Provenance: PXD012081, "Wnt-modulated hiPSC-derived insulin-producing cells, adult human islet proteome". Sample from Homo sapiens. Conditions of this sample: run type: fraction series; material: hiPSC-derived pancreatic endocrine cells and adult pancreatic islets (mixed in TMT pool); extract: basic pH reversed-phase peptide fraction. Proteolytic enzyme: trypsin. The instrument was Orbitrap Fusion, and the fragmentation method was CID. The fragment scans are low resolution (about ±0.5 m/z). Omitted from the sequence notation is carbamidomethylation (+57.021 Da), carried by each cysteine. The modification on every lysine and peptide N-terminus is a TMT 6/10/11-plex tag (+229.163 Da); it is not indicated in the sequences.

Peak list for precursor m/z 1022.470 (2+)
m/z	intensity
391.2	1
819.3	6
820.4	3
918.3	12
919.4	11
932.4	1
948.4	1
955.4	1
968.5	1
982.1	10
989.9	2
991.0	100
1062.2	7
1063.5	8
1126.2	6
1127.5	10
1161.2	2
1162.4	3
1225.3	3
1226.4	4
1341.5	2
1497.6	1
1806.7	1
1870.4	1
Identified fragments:
819.3  y7
918.3  y8
1126.2  b8
1225.3  b9
1162.4  y10-H2O
820.4  y7 M+1
Matches:
1) GNM(ox)GVCFDVPTTESER (tentative)
Measured neutral mass: 2042.925 Da